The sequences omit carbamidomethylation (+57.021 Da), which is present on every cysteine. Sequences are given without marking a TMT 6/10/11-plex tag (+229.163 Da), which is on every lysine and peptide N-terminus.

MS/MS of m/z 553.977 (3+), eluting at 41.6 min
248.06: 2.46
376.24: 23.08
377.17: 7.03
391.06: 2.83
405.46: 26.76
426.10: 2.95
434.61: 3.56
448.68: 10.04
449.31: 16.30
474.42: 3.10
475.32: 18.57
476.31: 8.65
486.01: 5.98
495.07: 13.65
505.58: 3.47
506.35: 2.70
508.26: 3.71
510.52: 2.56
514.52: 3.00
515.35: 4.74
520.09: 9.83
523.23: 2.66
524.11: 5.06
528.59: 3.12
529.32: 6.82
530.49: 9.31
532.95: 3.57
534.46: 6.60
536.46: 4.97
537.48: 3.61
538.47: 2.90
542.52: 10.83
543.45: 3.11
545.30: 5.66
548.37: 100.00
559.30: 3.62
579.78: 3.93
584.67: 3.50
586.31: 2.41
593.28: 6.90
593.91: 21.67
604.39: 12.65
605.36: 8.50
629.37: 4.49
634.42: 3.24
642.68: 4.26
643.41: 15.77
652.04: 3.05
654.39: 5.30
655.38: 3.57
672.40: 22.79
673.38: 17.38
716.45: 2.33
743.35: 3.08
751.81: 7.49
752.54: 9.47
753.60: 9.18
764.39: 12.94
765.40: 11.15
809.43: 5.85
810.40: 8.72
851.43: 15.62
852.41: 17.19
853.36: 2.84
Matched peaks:
376.24: y1
475.32: y2
604.39: y3
764.39: y4
851.43: y5
495.07: y6^2
559.30: b3
672.40: b4
809.43: b5
405.46: b5^2
448.68: b6^2
593.28: b8^2
654.39: b4-18
548.37: precursor-18^3
377.17: y1 M+1
Peptide call: ELSIHSCEVK 0.99
Mods: only the fixed ones; Elemental formula: C66[13C]8H124N16[15N]2O22S; Calculated monoisotopic mass: 1658.9067 Da; Explained intensity: 48%; Observed mass: 1658.909 Da

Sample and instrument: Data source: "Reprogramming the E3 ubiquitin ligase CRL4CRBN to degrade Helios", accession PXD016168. Source species: Homo sapiens. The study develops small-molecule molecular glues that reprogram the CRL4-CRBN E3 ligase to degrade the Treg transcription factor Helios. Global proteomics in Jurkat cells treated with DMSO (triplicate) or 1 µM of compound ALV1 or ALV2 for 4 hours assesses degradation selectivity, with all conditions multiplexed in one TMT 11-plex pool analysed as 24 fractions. Sample details: run type: fraction series; strain: Jurkat; material: cells; health: T-cell acute lymphoblastic leukemia cell line; time: 4 hours; tmt channels: vehicle (DMSO) x3, ALV1 1 µM, ALV2 1 µM; fraction: 2. Enzymatic digestion was performed using trypsin. Note that the data were acquired on Orbitrap Fusion Lumos with CID fragmentation. Fragment m/z values are accurate only to about 0.5.